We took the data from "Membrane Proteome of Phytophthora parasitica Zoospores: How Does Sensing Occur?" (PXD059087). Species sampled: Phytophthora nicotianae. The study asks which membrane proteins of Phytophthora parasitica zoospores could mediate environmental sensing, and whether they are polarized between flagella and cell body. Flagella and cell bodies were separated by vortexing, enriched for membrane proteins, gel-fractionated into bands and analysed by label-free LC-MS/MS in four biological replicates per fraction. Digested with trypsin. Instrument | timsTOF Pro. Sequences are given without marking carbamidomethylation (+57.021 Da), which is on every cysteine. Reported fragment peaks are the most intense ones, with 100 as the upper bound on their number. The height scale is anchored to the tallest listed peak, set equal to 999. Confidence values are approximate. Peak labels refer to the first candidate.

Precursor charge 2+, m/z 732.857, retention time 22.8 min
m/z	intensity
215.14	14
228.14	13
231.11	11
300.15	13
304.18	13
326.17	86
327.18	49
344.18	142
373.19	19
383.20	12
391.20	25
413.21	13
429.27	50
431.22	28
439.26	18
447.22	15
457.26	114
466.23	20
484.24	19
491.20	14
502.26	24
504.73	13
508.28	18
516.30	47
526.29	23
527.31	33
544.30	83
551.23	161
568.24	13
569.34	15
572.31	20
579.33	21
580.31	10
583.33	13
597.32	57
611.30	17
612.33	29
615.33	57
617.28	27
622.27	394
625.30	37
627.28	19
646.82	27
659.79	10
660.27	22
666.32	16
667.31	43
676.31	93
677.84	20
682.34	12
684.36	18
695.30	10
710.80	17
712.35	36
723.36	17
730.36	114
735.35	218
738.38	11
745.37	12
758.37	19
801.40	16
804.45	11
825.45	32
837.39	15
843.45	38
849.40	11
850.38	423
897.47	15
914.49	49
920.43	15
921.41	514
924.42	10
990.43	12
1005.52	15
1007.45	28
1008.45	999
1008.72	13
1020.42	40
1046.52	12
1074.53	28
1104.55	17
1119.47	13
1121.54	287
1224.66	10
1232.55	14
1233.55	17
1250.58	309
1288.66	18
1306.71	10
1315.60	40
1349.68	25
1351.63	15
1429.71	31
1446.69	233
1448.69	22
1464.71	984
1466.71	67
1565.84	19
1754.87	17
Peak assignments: 551.23 (y4); 622.27 (y5); 735.35 (y6); 850.38 (y7); 921.41 (y8); 1008.45 (y9); 504.73 (y9 2+); 1121.54 (y10); 1250.58 (y11); 1351.63 (y12); 676.31 (y12 2+); 215.14 (b2); 344.18 (b3); 457.26 (b4); 544.30 (b5); 615.33 (b6); 730.36 (b7); 843.45 (b8); 914.49 (b9); 1074.53 (b10); 990.43 (y9-H2O); 1232.55 (y11-H2O); 1233.55 (y11-NH3); 617.28 (y11-NH3 2+); 667.31 (y12-H2O 2+); 326.17 (b3-H2O); 439.26 (b4-H2O); 526.29 (b5-H2O); 597.32 (b6-H2O); 712.35 (b7-H2O); 825.45 (b8-H2O); 897.47 (b9-NH3); 429.27 (a4); 516.30 (a5); 1046.52 (a10); 1464.71 (parent); 431.22 (int. TELS)
Plausible peptides: {"LTELSAN[Deamidated]IACSER": "secure"}
Modified residues: deamidation on N7 | Share of listed intensity explained: 80% | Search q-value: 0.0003 | Order not shown by the fragments: S11-R13